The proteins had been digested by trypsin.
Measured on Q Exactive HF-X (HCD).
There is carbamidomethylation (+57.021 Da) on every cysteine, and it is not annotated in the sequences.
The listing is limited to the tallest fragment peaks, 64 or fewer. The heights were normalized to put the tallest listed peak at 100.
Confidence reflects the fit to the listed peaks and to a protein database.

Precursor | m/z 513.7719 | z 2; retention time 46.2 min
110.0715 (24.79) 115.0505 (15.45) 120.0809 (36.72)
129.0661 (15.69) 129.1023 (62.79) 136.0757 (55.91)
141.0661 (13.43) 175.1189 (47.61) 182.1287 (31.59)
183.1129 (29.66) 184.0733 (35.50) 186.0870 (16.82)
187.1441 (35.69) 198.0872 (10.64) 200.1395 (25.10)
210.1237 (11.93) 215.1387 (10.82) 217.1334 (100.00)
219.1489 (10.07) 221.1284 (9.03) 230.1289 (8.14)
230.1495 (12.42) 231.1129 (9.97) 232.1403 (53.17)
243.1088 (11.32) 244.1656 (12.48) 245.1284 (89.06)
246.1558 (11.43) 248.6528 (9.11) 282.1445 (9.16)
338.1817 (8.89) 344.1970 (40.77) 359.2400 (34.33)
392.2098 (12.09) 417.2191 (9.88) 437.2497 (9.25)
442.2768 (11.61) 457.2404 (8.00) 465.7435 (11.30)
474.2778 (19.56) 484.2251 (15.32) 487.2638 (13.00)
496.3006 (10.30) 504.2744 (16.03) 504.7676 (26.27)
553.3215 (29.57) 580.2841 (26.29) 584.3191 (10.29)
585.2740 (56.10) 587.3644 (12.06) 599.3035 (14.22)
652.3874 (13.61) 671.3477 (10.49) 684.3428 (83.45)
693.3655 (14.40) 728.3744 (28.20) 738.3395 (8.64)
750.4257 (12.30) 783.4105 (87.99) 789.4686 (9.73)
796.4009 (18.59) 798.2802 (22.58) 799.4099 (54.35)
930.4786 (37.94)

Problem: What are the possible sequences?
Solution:
1. QVAGSFVYR - almost certain

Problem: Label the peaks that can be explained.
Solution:
immonium F 120.08
immonium Y 136.08
y1 175.12
a2 200.14
b2-H2O 210.12
b3-NH3 282.14
y2 338.18
y3 437.25
prec-H2O(2+) 504.77
y4 584.32
y5 671.35
y6 728.37
y7 799.41